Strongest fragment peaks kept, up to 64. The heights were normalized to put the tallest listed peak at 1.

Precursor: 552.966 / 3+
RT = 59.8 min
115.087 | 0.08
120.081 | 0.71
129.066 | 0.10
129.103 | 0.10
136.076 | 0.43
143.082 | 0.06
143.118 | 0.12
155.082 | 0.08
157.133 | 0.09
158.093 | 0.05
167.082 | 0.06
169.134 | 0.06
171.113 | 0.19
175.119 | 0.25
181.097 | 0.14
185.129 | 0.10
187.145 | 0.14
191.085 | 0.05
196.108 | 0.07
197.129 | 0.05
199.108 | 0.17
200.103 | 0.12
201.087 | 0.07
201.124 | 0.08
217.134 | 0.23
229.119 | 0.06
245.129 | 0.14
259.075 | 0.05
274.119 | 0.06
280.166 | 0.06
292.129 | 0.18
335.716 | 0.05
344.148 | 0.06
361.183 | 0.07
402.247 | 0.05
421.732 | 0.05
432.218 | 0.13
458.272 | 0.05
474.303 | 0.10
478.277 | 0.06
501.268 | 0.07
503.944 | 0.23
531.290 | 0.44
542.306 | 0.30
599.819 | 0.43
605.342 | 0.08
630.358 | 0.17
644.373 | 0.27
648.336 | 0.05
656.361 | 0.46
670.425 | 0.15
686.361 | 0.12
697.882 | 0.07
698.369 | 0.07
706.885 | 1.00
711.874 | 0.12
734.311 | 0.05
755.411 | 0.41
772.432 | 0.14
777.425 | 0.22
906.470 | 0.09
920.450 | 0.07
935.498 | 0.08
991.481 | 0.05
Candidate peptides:
  FPTIDQIRPVGSGNR: 99%
Modifications: none | Monoisotopic mass: 1655.8744 Da | Backbone bonds with an ion: 9 of 14 | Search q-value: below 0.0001 | Protein match: Periplasmic binding protein (Pden_2567, A1B560) | Location: 86-100 | Neutral mass: 1655.876 Da
Explained peaks:
mz,ion
175.12,y1
686.36,y7
421.73,y8++
478.28,y9++
542.31,y10++
599.82,y11++
706.89,y13++
755.41,y14++
503.94,y14+++
245.13,b2
656.36,b12++
158.09,y1-NH3
697.88,y13-H2O++
698.37,y13-NH3++
217.13,a2
169.13,internal-PV-CO
171.11,internal-PT-CO
181.10,internal-PT-H2O
197.13,internal-PV
199.11,internal-PT
201.12,internal-ID-CO
229.12,internal-ID
120.08,Imm-F

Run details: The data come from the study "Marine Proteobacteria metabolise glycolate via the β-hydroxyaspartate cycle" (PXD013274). Sample origin: Paracoccus denitrificans PD1222. Sample conditions: strain: PD1222; material: cells; time: mid-exponential phase; extract: SDS lysate, tryptic peptides (SP3). Digestion: trypsin. The spectra were recorded on Q Exactive.